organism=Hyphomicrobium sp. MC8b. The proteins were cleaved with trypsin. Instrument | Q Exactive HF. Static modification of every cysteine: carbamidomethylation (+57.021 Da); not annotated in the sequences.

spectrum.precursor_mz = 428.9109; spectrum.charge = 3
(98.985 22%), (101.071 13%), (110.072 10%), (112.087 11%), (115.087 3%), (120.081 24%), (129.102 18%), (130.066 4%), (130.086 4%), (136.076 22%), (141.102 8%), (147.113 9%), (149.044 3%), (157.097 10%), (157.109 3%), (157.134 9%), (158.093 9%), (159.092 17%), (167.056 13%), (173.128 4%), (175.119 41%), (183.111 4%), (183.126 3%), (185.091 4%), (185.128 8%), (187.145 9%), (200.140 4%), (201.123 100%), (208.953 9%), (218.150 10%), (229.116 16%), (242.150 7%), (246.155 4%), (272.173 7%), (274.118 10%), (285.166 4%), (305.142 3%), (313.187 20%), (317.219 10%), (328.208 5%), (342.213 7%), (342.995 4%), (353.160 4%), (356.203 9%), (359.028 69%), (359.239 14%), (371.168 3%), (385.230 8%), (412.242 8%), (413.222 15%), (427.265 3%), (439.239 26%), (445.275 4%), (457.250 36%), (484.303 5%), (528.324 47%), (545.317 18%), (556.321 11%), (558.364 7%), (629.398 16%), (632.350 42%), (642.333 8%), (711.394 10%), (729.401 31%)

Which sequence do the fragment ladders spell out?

In neutral form, the 3+ precursor at m/z 428.9109 has a mass of 1283.711 Da.

y ions: C-terminus first, starting mass water plus a proton (19.018):
y1 175.119: +156.101 = R
y2 246.155: +71.036 = A
y3 359.239: +113.084 = L/I
y4 545.317: +186.078 = W
y5 632.350: +87.033 = S
y6 729.401: +97.051 = P
Gap between the last y ion and the whole peptide (MH+): 555.32 = an unassigned stretch

From a start of one proton (1.007), the b ions read from the N-terminal end:
b 285.166: +284.159 = tentatively Q + R, order unknown
b 356.203: +71.037 = A
b 457.250: +101.047 = T
b 556.321: +99.071 = V

Combined: (284.159 Da)ATVPSWLAR. These steps give only the mass of each gap. L is written for L/I.

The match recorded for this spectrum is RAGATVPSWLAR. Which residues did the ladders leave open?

RAG accounts for the 284.159 gap (calc. 284.160).
The whole peptide comes to 1283.710 Da, against 1283.711 measured.

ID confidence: high, 99%
Fragment annotation:
m/z 112.09: immonium R-17
m/z 157.11: y(1)-18
m/z 158.09: y(1)-17
m/z 159.09: immonium W
m/z 175.12: y(1)
m/z 246.16: y(2)
m/z 285.17: b(3)
m/z 328.21: a(4)
m/z 342.21: y(3)-17
m/z 353.16: internal PSW-18
m/z 356.20: b(4)
m/z 359.24: y(3)
m/z 371.17: internal PSW
m/z 439.24: b(5)-18
m/z 457.25: b(5)
m/z 528.32: a(6)
m/z 545.32: y(4)
m/z 556.32: b(6)
m/z 632.35: y(5)
m/z 711.39: y(6)-18
m/z 729.40: y(6)